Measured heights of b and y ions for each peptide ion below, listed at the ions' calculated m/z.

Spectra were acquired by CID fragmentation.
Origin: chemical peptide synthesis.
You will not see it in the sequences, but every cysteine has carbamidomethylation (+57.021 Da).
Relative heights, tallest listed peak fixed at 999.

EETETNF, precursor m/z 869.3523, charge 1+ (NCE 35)
259.0925 -- 20 (b2); 280.1292 -- 31 (y2)
360.1401 -- 82 (b3); 381.1768 -- 214 (y3)
489.1827 -- 255 (b4); 510.2195 -- 112 (y4)
590.2304 -- 479 (b5); 611.2672 -- 479 (y5)
704.2733 -- 999 (b6); 740.3098 -- 31 (y6)

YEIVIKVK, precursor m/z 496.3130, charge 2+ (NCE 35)
246.1812 -- 30 (y2); 293.1132 -- 529 (b2)
293.7180 -- 60 (y5++); 350.2600 -- 40 (y6++)
374.2762 -- 90 (y3); 406.1973 -- 190 (b3)
414.7813 -- 40 (y7++); 423.2602 -- 20 (b7++)
487.3603 -- 280 (y4); 505.2657 -- 30 (b4)
586.4286 -- 440 (y5); 618.3497 -- 40 (b5)
699.5127 -- 999 (y6); 746.4447 -- 10 (b6)
828.5553 -- 70 (y7); 845.5131 -- 60 (b7)

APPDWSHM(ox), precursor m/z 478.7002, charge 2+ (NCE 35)
166.0532 -- 150 (y1); 169.0972 -- 230 (b2)
288.6154 -- 10 (y4++); 303.1122 -- 20 (y2)
381.1768 -- 50 (b4); 390.1442 -- 70 (y3)
394.6552 -- 909 (y6++); 396.1772 -- 60 (b7++)
443.1816 -- 60 (y7++); 567.2562 -- 40 (b5)
576.2235 -- 90 (y4); 654.2882 -- 10 (b6)
691.2504 -- 30 (y5); 788.3032 -- 999 (y6)
791.3471 -- 190 (b7)

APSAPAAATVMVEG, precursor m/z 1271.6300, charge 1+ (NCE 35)
424.2191 -- 30 (b5); 495.2562 -- 90 (b6)
534.2592 -- 10 (y5); 566.2933 -- 180 (b7)
635.3069 -- 30 (y6); 637.3304 -- 100 (b8)
738.3781 -- 80 (b9); 837.4465 -- 390 (b10)
945.4710 -- 280 (y10); 968.4870 -- 410 (b11)
1016.5081 -- 80 (y11); 1067.5554 -- 929 (b12)
1103.5402 -- 20 (y12); 1196.5980 -- 999 (b13)
1200.5929 -- 40 (y13)

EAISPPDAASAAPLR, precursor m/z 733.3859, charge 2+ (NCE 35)
314.1711 -- 30 (b3); 385.2558 -- 150 (y3)
401.2031 -- 60 (b4); 456.2929 -- 80 (y4)
484.7616 -- 10 (y10++); 527.3300 -- 30 (y5)
533.2880 -- 999 (y11++); 576.8040 -- 310 (y12++)
614.3621 -- 80 (y6); 633.3461 -- 90 (y13++)
685.3992 -- 60 (y7); 756.4363 -- 20 (y8)
781.3727 -- 20 (b8); 852.4098 -- 30 (b9)
939.4418 -- 10 (b10); 968.5160 -- 80 (y10)
1010.4789 -- 30 (b11); 1065.5687 -- 519 (y11)
1081.5160 -- 90 (b12); 1152.6007 -- 240 (y12)

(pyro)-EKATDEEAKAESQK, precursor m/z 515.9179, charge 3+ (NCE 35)
147.1128 -- 10 (y1); 240.1343 -- 300 (b2)
275.1714 -- 40 (y2); 281.6452 -- 10 (y5++)
311.1714 -- 310 (b3); 345.6927 -- 70 (y6++)
362.2034 -- 130 (y3); 381.2112 -- 549 (y7++)
412.2191 -- 190 (b4); 428.6878 -- 30 (b8++)
445.7325 -- 140 (y8++); 491.2460 -- 150 (y4)
492.7353 -- 100 (b9++); 510.2538 -- 899 (y9++)
527.2460 -- 190 (b5); 528.2538 -- 80 (b10++)
562.2831 -- 290 (y5); 567.7673 -- 829 (y10++)
592.7751 -- 40 (b11++); 618.2911 -- 490 (y11++)
636.2911 -- 70 (b12++); 653.8097 -- 999 (y12++)
656.2886 -- 60 (b6); 690.3781 -- 50 (y6)
700.3204 -- 90 (b13++); 761.4152 -- 40 (y7)
785.3312 -- 130 (b7); 856.3683 -- 60 (b8)
890.4578 -- 20 (y8); 984.4633 -- 20 (b9)

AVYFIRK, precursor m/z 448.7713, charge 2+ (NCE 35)
147.1128 -- 20 (y1); 171.1128 -- 100 (b2)
303.2139 -- 40 (y2); 334.1761 -- 60 (b3)
363.7185 -- 999 (y5++); 375.7185 -- 10 (b6++)
413.2527 -- 100 (y6++); 416.2980 -- 150 (y3)
481.2445 -- 10 (b4); 563.3664 -- 290 (y4)
726.4297 -- 549 (y5); 750.4297 -- 70 (b6)

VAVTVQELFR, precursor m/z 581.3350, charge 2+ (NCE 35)
171.1128 -- 74 (b2); 175.1190 -- 74 (y1)
270.1812 -- 185 (b3); 322.1874 -- 518 (y2)
371.2289 -- 259 (b4); 396.2242 -- 74 (y6++)
435.2714 -- 259 (y3); 446.7480 -- 296 (y7++)
470.2973 -- 296 (b5); 496.2822 -- 962 (y8++)
531.8007 -- 259 (y9++); 564.3140 -- 925 (y4)
598.3559 -- 148 (b6); 692.3726 -- 999 (y5)
727.3985 -- 111 (b7); 791.4410 -- 444 (y6)
840.4825 -- 259 (b8); 892.4887 -- 777 (y7)
987.5510 -- 148 (b9); 991.5571 -- 370 (y8)
1062.5942 -- 37 (y9)

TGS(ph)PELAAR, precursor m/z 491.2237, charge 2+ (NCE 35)
159.0764 -- 180 (b2); 175.1190 -- 140 (y1)
246.1561 -- 270 (y2); 280.1635 -- 30 (y5++)
317.1932 -- 619 (y3); 326.0748 -- 420 (b3)
328.6899 -- 360 (y6++); 412.1891 -- 170 (y7++)
423.1275 -- 230 (b4); 430.2773 -- 300 (y4)
440.6999 -- 609 (y8++); 552.1701 -- 100 (b5)
559.3198 -- 100 (y5); 656.3726 -- 999 (y6)
665.2542 -- 60 (b6); 736.2913 -- 60 (b7)
807.3284 -- 50 (b8); 823.3710 -- 110 (y7)
880.3924 -- 30 (y8)

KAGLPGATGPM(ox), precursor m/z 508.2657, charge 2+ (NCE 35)
166.0532 -- 60 (y1); 200.1394 -- 20 (b2)
257.1608 -- 20 (b3); 263.1060 -- 110 (y2)
320.1275 -- 130 (y3); 370.2449 -- 639 (b4)
421.1751 -- 150 (y4); 425.7427 -- 50 (b10++)
467.2976 -- 60 (b5); 492.2122 -- 40 (y5)
524.3191 -- 20 (b6); 549.2337 -- 30 (y6)
595.3562 -- 150 (b7); 646.2865 -- 999 (y7)
696.4039 -- 180 (b8); 753.4254 -- 140 (b9)
816.3920 -- 20 (y9); 850.4781 -- 40 (b10)

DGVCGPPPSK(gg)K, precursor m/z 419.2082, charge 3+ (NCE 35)
147.1128 -- 20 (y1); 173.0557 -- 30 (b2)
272.1241 -- 310 (b3); 287.1714 -- 30 (y4++)
335.6978 -- 210 (y5++); 384.2242 -- 320 (y6++)
389.2507 -- 10 (y2); 412.7349 -- 589 (y7++)
432.1548 -- 90 (b4); 476.2827 -- 110 (y3)
489.1762 -- 400 (b5); 492.7502 -- 999 (y8++)
542.2844 -- 150 (y9++); 555.2559 -- 70 (b10++)
570.7952 -- 140 (y10++); 573.3355 -- 589 (y4)
586.2290 -- 380 (b6); 670.3882 -- 190 (y5)
683.2817 -- 20 (b7); 767.4410 -- 10 (y6)

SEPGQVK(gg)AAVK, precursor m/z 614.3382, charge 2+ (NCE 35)
506.3009 -- 999 (y9++); 630.3933 -- 20 (y5)
729.4617 -- 20 (y6); 1011.5945 -- 40 (y9)
1081.5636 -- 10 (b10)

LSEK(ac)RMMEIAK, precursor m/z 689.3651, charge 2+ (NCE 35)
201.1234 -- 20 (b2); 218.1499 -- 150 (y2)
328.6899 -- 10 (b5++); 330.1660 -- 20 (b3)
331.2340 -- 240 (y3); 394.2102 -- 10 (b6++)
459.7304 -- 40 (b7++); 460.2766 -- 110 (y4)
500.2715 -- 50 (b4); 524.2517 -- 220 (b8++)
524.7857 -- 519 (y8++); 580.7938 -- 140 (b9++)
589.3070 -- 150 (y9++); 591.3171 -- 120 (y5)
616.3123 -- 180 (b10++); 632.8231 -- 180 (y10++)
656.3726 -- 150 (b5); 722.3575 -- 60 (y6)
787.4131 -- 200 (b6); 878.4587 -- 70 (y7)
918.4536 -- 230 (b7); 1047.4962 -- 999 (b8)
1048.5642 -- 190 (y8); 1160.5802 -- 759 (b9)
1177.6068 -- 40 (y9); 1231.6173 -- 809 (b10)
1264.6388 -- 10 (y10)